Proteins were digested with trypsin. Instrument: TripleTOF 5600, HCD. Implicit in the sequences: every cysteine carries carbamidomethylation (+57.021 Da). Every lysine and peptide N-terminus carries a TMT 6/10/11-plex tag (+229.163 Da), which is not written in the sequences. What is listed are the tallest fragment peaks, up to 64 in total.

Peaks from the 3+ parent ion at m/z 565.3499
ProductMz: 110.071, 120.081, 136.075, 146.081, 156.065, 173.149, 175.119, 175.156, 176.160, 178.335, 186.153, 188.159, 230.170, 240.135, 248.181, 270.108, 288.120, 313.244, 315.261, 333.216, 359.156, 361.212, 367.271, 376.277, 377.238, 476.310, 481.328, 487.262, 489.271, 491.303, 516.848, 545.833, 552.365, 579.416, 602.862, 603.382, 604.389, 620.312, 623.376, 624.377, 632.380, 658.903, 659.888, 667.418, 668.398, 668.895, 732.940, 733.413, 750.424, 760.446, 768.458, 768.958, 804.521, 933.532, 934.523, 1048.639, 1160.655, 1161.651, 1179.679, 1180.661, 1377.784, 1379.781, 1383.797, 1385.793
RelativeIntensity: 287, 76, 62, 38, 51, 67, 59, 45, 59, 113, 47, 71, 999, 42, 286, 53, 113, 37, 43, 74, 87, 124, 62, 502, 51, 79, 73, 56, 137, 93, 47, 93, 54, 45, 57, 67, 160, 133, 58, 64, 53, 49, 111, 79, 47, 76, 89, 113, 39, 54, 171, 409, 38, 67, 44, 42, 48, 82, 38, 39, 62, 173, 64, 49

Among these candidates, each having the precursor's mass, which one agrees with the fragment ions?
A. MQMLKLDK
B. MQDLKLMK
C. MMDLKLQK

MQMLKLDK, choice A. Totals of matched b and y ions: 10 for A, 6 for B and 4 for C.

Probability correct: 99%
Ions assigned:
230.170 → whole tag
333.216 → a1
361.212 → b1
376.277 → y1
481.328 → y4²⁺
489.271 → b2
491.303 → y2
545.833 → b5²⁺
604.389 → y3
620.312 → b3
658.903 → y7-NH3²⁺
659.888 → b7²⁺
667.418 → y7²⁺